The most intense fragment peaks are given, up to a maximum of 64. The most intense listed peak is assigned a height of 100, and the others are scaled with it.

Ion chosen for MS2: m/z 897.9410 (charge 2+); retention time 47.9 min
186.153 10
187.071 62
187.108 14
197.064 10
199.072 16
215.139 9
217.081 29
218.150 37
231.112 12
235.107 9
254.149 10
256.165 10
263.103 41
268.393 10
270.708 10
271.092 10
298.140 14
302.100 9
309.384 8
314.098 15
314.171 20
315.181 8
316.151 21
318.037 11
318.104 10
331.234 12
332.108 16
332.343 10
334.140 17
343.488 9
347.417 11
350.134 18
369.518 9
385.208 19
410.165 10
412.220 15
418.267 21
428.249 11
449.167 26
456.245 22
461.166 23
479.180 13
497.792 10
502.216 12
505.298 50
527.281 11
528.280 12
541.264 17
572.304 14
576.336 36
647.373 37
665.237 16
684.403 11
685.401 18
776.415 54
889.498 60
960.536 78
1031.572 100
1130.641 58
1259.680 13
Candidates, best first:
- GEFDSEVAALEAASSIAK | 99%
Chemical formula: C77H123N19O30
Theoretical neutral mass: 1793.8683 Da
Matched intensity: 71%
Backbone bonds with an ion: 15 of 17
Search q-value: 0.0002
Protein: CRISPR-associated protein, CT1976 family (CT1976, Q8KB22)
Protein positions: 168-185
Stretches of unproven order: G1-E2, A17-K18
Fragment annotation:
mz,ion
218.150,y2 +AK
331.234,y3 +I
418.267,y4 +S
505.298,y5 +S
576.336,y6 +A
647.373,y7 +A
776.415,y8 +E
889.498,y9 +L
960.536,y10 +A
1031.572,y11 +A
1130.641,y12 +V
1259.680,y13 +E
187.071,b2 +GE
334.140,b3 +F
449.167,b4 +D
665.237,b6 +SE
199.072,SE-H2O internal
217.081,SE internal
235.107,FD-CO internal
256.165,AAL internal
263.103,FD internal
298.140,SEV-H2O internal
314.098,DSE-H2O internal
314.171,ALE internal
316.151,SEV internal
332.108,DSE internal
350.134,FDS internal
385.208,AALE internal
479.180,EFDS internal

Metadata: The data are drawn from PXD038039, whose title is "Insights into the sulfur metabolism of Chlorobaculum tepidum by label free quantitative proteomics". Taxonomy: Chlorobaculum tepidum TLS. The sample: material: extracellular sulfur globules; time: 40 hours post incubation. Cleaved with trypsin. Fragmentation | HCD.